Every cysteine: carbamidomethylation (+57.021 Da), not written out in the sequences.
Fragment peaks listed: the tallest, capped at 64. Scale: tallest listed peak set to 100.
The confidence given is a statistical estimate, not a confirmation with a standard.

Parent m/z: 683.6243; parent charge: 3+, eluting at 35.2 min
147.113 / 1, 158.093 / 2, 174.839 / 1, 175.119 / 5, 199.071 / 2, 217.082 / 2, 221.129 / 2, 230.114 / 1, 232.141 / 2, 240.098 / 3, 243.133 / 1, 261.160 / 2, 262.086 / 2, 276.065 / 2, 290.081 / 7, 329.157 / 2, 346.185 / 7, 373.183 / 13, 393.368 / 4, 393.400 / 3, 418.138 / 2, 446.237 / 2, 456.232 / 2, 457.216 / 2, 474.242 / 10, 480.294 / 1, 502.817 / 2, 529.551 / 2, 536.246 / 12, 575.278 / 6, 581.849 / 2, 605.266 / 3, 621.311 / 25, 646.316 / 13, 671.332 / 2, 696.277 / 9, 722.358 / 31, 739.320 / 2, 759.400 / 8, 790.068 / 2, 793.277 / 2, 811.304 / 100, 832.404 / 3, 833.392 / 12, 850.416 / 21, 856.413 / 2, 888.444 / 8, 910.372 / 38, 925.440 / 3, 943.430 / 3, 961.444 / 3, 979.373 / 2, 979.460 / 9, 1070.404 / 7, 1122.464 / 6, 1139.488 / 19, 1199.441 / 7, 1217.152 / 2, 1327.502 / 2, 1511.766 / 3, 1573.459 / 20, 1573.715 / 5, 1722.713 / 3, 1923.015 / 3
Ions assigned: b6 = 811.304, b7 = 910.372, y6 = 722.358, y5 = 621.311, y7 = 850.416, y9 = 1139.488, b3 = 373.183, y7-NH3 = 833.392, b4 = 536.246, y4 = 474.242, y8 = 979.460, b5 = 696.277, y3 = 346.185, b8 = 1070.404, internal CE = 290.081, b9 = 1199.441, y9-NH3 = 1122.464, y1 = 175.119, y8-H2O = 961.444, y7-H2O = 832.404, y4-NH3 = 457.216, y2 = 232.141, y1-NH3 = 158.093, b10 = 1327.502, internal CD = 276.065, y4-H2O = 456.232, internal TD-H2O = 199.071, internal CE-CO = 262.086, internal TD = 217.082, internal CEQ = 418.138, y3-NH3 = 329.157, internal QT = 230.114
Candidate: RTDYCDVCEQTFQNGR
Estimated probability: 0.99
Modified residues: only the fixed ones
Monoisotopic mass: 2047.8476 Da
Precursor mass error: +1.7 ppm
Explained intensity: 76%
Backbone bonds with an ion: 13 of 15
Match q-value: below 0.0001
From protein: C2H2-type domain-containing protein (A0A5K4F0M7)
Residues: 241-256
Measured neutral mass: 2047.851 Da
Order not shown by the fragments: R1-D3

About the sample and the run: Sample from Schistosoma mansoni. Conditions of this sample: material: esophageal fragment; time: adult, 45 days after mouse infection. Cleaved with trypsin.